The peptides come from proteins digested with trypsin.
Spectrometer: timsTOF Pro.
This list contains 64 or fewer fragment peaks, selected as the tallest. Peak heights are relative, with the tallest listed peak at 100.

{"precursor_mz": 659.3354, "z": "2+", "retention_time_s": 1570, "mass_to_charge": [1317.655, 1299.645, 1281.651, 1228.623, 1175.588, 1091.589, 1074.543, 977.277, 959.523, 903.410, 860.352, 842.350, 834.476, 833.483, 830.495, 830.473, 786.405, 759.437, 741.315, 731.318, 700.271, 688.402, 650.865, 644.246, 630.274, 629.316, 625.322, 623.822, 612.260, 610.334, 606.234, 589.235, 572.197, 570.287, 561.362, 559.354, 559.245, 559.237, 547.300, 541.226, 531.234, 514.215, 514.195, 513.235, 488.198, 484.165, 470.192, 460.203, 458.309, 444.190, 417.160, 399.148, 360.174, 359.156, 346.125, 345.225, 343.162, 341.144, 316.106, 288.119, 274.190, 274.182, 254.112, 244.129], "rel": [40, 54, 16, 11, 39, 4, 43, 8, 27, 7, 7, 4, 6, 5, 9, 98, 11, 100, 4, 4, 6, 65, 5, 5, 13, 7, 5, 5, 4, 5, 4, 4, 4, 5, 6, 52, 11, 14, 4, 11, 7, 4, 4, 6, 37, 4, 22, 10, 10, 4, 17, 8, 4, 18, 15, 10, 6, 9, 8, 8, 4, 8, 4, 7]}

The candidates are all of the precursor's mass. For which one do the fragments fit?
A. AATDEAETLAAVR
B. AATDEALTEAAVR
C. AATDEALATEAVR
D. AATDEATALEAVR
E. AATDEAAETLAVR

Answer: E (AATDEAAETLAVR).

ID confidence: 0.99
Explained peaks: b3+ = 244.13, y2+ = 274.19, int(ATD) = 288.12, b4-H2O+ = 341.14, y3+ = 345.23, int(TDE) = 346.13, b4+ = 359.16, int(ATDE) = 417.16, y4+ = 458.31, a5+ = 460.20, b5-H2O+ = 470.19, b5+ = 488.20, b6-H2O+ = 541.23, b6+ = 559.24, y5+ = 559.35, b7-H2O+ = 612.26, y12++ = 623.82, b7+ = 630.27, y6+ = 688.40, y7+ = 759.44, y8+ = 830.47, b9-H2O+ = 842.35, y9+ = 959.52, y10+ = 1074.54, y11+ = 1175.59, y12-H2O+ = 1228.62